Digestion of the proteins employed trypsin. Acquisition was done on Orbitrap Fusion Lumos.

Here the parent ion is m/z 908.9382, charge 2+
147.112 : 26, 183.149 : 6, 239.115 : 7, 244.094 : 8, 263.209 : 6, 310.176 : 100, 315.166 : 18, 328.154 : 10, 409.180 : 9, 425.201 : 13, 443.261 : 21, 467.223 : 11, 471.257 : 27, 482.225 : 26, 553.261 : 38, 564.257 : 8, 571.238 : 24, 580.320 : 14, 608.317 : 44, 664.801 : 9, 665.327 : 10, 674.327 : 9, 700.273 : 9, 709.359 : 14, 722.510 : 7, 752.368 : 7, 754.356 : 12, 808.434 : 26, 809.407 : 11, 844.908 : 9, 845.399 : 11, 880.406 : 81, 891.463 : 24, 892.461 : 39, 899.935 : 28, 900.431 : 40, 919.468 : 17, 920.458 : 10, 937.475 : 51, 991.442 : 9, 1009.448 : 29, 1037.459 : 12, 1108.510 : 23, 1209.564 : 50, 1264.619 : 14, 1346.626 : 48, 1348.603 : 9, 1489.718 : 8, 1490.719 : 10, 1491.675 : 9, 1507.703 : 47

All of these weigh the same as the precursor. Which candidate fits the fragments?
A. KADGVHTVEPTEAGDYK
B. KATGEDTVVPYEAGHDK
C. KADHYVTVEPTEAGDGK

A

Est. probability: 99%
Peaks accounted for: 310.176 y2 | 880.406 y8 | 937.475 b9 | 1209.564 y11 | 1346.626 y12 | 1507.703 b15 | 608.317 b6 | 900.431 prec-NH3++ | 553.261 y5 | 1009.448 y9 | 899.935 prec-H2O++ | 471.257 b5 | 808.434 b8 | 482.225 y4 | 147.112 y1 | 571.238 int(PTEAGD) | 1108.510 y10 | 443.261 a5 | 315.166 b3 | 919.468 b9-H2O | 580.320 a6 | 709.359 b7 | 1264.619 b12 | 425.201 y3 | 754.356 b15++ | 467.223 int(HTVE) | 328.154 int(EPT) | 991.442 y9-H2O | 244.094 int(ADG) | 239.115 int(HT)